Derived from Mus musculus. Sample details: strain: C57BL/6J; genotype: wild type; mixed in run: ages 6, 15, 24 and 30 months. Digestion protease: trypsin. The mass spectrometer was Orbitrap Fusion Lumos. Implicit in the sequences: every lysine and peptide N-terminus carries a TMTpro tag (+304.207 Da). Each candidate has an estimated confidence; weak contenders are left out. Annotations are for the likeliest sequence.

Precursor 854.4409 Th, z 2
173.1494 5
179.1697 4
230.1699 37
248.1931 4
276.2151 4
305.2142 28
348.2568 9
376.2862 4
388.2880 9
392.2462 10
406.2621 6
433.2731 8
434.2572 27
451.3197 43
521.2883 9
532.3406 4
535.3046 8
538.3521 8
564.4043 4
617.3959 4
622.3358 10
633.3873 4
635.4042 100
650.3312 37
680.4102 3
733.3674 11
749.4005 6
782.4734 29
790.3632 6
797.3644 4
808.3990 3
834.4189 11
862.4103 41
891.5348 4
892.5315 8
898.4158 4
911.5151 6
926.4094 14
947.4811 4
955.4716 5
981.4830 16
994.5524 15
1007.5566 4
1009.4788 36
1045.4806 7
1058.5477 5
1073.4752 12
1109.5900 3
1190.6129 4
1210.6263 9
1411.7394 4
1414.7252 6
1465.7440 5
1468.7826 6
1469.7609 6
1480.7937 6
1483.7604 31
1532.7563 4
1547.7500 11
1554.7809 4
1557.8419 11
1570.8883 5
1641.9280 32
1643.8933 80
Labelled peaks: 305.2142 -> cleaved tag | 406.2621 -> a1+ | 434.2572 -> b1+ | 451.3197 -> y1+ | 535.3046 -> b2+ | 538.3521 -> y2+ | 617.3959 -> y3-H2O+ | 622.3358 -> a3+ | 635.4042 -> y3+ | 650.3312 -> b3+ | 733.3674 -> b4-CH4SO+ | 782.4734 -> y4+ | 797.3644 -> b4+ | 862.4103 -> b5-CH4SO+ | 898.4158 -> a5+ | 911.5151 -> y5+ | 926.4094 -> b5+ | 994.5524 -> y6-CH4SO+ | 1009.4788 -> b6-CH4SO+ | 1045.4806 -> a6+ | 1058.5477 -> y6+ | 1073.4752 -> b6+ | 1210.6263 -> y8-CH4SO+
Suggested sequence: ETDM[Oxidation]EFPSK
Certainty: 99%
Formula: C62[13C]14H120N12[15N]4O25S
Mass error: -0.6 ppm
Intensity explained: 54%
Bond coverage: 8 of 8
From protein: E3 SUMO-protein ligase RanBP2 (Ranbp2, Q9ERU9)
Residues: 2658-2666
Protein's organism: Mus musculus
Stretches of unproven order: none